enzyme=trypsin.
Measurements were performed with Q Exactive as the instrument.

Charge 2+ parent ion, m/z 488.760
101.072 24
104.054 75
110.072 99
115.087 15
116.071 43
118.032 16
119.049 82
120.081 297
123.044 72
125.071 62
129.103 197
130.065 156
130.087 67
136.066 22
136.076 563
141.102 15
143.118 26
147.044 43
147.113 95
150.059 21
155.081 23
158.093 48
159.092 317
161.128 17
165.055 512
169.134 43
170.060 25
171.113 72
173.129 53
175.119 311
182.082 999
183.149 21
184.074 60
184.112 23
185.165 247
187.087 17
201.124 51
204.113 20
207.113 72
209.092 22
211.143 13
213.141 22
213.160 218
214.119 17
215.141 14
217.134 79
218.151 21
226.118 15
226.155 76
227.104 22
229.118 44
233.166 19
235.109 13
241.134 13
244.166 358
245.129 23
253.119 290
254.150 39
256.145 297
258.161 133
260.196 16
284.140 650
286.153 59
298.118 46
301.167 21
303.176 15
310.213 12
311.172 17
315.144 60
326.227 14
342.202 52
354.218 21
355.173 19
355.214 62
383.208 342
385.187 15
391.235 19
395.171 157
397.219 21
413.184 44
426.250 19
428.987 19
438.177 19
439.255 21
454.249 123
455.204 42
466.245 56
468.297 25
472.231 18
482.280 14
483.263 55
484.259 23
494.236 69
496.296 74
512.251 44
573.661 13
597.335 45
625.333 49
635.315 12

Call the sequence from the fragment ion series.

Precursor: m/z 488.760; charge: 2+; neutral mass: 975.505 Da.

For the y series, read from the C-terminus and start from water plus a proton (19.018):
y1 182.082: +163.064 = Y
y2 253.119: +71.037 = A
y 635.315: +382.196 = a gap, left open
What remains between the final y ion and the whole peptide (MH+)? 341.20 = a gap, left open

In the b series, reading runs from the N-terminus and begins at a proton (1.007):
b2 213.160: +212.153 = maybe L/I + V; order not shown
b3 342.202: +129.042 = E
b4 439.255: +97.053 = P
b5 625.333: +186.078 = W
Taking water and the last b ion from MH+ leaves 333.17 = a gap, left open

b 625.333 plus y 253.119 differs from the neutral mass plus two protons by 99.07 = V

Sequence with mass gaps: {212.153}EPWVAY.

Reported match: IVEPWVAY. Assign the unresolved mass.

- IV: calculated 212.152, observed 212.153
Total: 975.507 Da calculated, 975.505 Da from the precursor.

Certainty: 98%
Fragment matches: 182.082 y1 | 136.076 immonium Y | 383.208 int. PWV | 159.092 immonium W | 253.119 y2 | 185.165 a2 | 213.160 b2 | 395.171 int. EPW-H2O | 342.202 b3 | 625.333 b5 | 597.335 a5 | 413.184 int. EPW | 512.251 int. VEPW | 439.255 b4 | 235.109 y2-H2O | 635.315 y5